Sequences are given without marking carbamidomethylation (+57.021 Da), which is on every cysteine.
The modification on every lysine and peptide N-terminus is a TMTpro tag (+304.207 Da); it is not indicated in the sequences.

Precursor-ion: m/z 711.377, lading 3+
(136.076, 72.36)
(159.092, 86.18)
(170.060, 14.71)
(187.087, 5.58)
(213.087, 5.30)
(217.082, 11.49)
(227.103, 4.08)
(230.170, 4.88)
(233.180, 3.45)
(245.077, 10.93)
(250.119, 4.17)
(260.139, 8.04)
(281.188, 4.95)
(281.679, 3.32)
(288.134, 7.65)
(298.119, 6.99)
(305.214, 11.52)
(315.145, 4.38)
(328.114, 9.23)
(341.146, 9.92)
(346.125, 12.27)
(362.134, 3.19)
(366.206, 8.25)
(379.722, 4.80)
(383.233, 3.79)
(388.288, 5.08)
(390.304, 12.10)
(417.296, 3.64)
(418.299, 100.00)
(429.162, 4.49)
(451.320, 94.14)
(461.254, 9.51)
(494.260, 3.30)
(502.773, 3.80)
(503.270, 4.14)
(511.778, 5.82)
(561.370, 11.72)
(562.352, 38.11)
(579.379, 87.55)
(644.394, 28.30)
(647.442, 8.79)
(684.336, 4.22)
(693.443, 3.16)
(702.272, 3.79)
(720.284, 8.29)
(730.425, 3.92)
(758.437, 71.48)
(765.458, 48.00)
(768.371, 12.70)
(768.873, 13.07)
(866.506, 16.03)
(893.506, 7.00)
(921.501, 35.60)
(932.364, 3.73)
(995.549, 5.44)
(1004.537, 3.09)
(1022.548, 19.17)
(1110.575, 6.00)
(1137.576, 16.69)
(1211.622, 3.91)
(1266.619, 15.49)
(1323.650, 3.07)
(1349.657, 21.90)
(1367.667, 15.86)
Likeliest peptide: LPENYTDETWQK
Match probability: 0.99
Lower-ranked matches: n/a
Explained intensity: 85%
Bond coverage: 10 of 11
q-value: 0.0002
From protein: Cullin-4B (Cul4b, A2A432)
Species: Mus musculus
Observed mass: 2131.109 Da
Order taken from the database: P2-E3
Marked peaks: 136.076 Y immonium; 159.092 W immonium; 217.082 int. TD; 227.103 int. PE; 245.077 int. DE; 260.139 int. TW-CO; 281.679 y2-NH3²⁺; 288.134 int. TW; 305.214 intact tag; 315.145 int. WQ; 328.114 int. TDE-H2O; 341.146 int. PEN; 346.125 int. TDE; 383.233 y3²⁺; 390.304 a1; 418.299 b1; 451.320 y1; 561.370 y2-H2O; 562.352 y2-NH3; 579.379 y2; 644.394 b3; 720.284 int. PENYTD; 758.437 b4; 765.458 y3; 866.506 y4; 893.506 a5; 921.501 b5; 995.549 y5; 1004.537 b6-H2O; 1022.548 b6; 1110.575 y6; 1137.576 b7; 1211.622 y7; 1266.619 b8; 1349.657 b9-H2O; 1367.667 b9

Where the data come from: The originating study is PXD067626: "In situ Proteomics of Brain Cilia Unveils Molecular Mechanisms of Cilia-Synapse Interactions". The biological material was derived from Mus musculus. The proteins were cleaved with trypsin. Fragmentation: HCD.